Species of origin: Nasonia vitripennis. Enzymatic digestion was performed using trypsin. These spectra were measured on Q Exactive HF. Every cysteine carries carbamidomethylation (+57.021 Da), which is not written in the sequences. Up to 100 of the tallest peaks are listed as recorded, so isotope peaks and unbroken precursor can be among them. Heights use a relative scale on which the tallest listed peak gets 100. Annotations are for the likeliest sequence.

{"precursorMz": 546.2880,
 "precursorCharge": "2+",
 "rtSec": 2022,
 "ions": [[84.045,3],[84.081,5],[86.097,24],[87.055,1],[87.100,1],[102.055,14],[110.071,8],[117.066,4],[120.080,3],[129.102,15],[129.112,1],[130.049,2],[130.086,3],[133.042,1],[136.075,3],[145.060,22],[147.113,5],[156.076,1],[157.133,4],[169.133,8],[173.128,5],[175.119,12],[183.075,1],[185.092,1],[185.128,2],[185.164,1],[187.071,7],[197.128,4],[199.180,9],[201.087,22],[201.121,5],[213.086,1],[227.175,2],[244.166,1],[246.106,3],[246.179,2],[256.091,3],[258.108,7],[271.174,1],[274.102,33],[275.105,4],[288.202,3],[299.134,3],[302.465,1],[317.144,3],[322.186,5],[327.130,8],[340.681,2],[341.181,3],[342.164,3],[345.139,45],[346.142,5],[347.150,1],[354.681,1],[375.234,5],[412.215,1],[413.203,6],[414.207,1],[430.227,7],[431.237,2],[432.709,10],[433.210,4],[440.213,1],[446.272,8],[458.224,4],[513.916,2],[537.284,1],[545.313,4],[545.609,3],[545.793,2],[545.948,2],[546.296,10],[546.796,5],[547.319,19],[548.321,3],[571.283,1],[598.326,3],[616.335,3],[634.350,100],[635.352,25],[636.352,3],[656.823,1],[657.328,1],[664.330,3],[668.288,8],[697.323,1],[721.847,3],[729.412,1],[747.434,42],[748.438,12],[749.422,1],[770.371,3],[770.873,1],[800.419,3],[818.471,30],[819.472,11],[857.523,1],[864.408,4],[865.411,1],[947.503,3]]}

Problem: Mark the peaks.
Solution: y6+ = 634.350; b4+ = 345.139; y7+ = 747.434; b3+ = 274.102; y8+ = 818.471; y6+ M+1 = 635.352; immonium L/I = 86.097; b2+ = 145.060; internal-EA = 201.087; immonium E = 102.055; y7+ M+1 = 748.438; y1+ = 175.119; y8+ M+1 = 819.472; b4-H2O+ = 327.130; y4+ = 446.272; internal-GE = 187.071; a5+ = 430.227; internal-GEA = 258.108; b4+ M+1 = 346.142; internal-IS = 201.121; y3+ = 375.234; internal-IS-CO = 173.128; internal-AI-CO = 157.133; a2+ = 117.066; b5+ = 458.224; b3+ M+1 = 275.105; y6+ M+2 = 636.352; y6-H2O+ = 616.335; immonium E-H2O = 84.045; a3+ = 246.106; b3-H2O+ = 256.091; a4+ = 317.144; y2+ = 288.202; internal-AI = 185.128; b5-H2O+ = 440.213; immonium R = 129.112; p-H2O++ = 537.284; internal-EA-H2O = 183.075; immonium L/I M+1 = 87.100; y2-NH3+ = 271.174

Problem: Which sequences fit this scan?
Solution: SGEAISTASLR 99%